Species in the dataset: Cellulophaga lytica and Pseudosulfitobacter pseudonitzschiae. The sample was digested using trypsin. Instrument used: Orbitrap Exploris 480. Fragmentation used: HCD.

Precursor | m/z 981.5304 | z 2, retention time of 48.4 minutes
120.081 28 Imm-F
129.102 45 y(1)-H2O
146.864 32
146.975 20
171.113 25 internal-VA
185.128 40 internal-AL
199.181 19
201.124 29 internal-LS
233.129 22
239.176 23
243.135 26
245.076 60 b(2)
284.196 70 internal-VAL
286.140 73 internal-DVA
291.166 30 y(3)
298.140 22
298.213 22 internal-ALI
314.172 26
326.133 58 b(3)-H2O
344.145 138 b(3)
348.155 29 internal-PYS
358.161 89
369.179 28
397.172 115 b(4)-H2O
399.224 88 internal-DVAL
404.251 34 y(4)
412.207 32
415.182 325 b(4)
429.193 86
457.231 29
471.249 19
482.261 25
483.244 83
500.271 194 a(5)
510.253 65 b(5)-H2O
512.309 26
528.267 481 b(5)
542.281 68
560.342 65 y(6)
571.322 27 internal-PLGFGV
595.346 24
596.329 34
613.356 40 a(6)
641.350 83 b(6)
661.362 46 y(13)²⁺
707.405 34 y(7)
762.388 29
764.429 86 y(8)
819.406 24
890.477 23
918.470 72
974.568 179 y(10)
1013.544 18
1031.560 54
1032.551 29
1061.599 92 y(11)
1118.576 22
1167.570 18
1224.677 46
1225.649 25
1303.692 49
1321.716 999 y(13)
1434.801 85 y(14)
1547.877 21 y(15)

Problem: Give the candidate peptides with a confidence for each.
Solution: EDVALIPYSPLGFGVLSGK - high, 90%

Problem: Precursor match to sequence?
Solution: Error -2.4 ppm vs. calculated m/z 981.5328.

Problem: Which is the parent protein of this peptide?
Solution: Protein tas (Celly_1056, F0RET0, Cellulophaga lytica), residues 228 to 246.

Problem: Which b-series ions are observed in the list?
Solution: b2, b3, b4, b5 and b6.